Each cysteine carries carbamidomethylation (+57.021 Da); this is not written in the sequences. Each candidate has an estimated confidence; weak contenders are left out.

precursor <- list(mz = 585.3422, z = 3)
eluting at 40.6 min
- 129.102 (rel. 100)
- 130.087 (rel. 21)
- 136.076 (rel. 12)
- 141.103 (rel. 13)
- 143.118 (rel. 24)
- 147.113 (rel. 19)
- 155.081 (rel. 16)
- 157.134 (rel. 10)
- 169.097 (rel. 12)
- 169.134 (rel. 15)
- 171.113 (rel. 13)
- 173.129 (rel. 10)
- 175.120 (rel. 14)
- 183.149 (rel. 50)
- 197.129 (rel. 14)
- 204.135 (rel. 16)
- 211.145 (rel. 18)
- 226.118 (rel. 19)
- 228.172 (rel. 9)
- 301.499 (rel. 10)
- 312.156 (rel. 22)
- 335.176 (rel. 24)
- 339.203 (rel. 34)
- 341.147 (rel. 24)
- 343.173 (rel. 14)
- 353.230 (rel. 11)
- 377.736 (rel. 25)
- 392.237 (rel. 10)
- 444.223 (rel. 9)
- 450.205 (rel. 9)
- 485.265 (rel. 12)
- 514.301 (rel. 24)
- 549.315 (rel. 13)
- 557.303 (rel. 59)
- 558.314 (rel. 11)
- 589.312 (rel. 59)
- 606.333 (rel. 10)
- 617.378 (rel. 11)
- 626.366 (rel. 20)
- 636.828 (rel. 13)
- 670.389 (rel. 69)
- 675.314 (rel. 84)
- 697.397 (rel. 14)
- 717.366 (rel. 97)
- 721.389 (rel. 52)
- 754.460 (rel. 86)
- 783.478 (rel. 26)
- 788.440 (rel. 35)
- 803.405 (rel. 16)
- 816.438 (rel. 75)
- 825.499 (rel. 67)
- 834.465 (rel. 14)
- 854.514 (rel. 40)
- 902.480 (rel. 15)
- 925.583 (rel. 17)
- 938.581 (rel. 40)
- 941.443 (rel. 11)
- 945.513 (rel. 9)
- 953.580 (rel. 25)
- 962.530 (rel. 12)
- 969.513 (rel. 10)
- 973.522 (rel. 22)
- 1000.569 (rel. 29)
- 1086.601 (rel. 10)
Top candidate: RLGFDQVIAPVRPSAK, 0.90
Modified residues: none
Explained intensity: 40%
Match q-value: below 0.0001
Explained peaks: 129.102 -> y1-H2O, 717.366 -> b6, 754.460 -> y7, 816.438 -> b7, 825.499 -> y8, 589.312 -> b5, 938.581 -> y9, 788.440 -> a7, 1000.569 -> b9, 377.736 -> y7^2, 130.087 -> y1-NH3, 147.113 -> y1, 549.315 -> b10^2, 353.230 -> int(PVR)

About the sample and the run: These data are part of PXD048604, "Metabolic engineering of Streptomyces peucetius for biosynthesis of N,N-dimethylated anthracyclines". Organism(s): Streptomyces peucetius subsp. caesius. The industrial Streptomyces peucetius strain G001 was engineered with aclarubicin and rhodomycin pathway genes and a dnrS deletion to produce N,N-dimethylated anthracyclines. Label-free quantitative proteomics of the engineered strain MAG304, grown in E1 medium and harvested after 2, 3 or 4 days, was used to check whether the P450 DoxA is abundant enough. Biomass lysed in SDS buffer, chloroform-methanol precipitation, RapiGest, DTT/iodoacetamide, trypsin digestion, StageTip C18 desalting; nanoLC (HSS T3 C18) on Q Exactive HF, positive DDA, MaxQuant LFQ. Proteins were proteolysed with trypsin. Fragmentation: HCD; instrument: Q Exactive HF.